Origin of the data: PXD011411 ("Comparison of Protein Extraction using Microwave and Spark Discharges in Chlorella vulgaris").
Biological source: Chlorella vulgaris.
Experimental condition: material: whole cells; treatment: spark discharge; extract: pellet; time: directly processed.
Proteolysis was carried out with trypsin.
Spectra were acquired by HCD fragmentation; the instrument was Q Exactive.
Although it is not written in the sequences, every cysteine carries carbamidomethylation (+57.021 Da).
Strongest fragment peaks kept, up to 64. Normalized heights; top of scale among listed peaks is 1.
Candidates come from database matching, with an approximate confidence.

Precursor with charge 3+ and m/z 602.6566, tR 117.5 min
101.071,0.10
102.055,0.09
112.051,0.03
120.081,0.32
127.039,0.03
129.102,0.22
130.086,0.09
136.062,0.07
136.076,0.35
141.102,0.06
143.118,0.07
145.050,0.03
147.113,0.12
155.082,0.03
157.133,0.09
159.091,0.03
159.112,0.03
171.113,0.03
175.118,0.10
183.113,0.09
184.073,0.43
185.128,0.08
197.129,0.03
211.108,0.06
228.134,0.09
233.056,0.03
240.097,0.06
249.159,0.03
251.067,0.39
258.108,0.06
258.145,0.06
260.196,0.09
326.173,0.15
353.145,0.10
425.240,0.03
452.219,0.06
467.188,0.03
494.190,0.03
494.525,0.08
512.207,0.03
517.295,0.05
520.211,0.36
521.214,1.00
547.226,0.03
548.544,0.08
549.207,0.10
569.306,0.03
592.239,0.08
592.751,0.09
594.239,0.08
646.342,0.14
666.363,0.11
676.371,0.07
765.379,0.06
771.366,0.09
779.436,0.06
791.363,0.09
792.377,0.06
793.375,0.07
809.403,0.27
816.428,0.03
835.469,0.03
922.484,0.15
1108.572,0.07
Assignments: y1+ +K at 147.113 | y2+ +L at 260.196 | y4+ +QE at 517.295 | y5+ +E at 646.342 | y6+ +Y at 809.403 | y7+ +L at 922.484 | y9+ +SV at 1108.572 | b2+ +LN at 228.134 | y1-H2O+ at 129.102 | y1-NH3+ at 130.086 | y6-NH3+ at 792.377 | b2-NH3+ at 211.108 | internal-SGI at 258.145 | immonium Q at 101.071 | immonium E at 102.055 | immonium Y at 136.076
Proposed sequence: LNNSGIVSVLYEQELK 0.99
Share of listed intensity explained: 28%; Cleavages seen: 8 of 15; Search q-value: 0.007; Protein's organism: Chlorella vulgaris; Observed mass: 1804.948 Da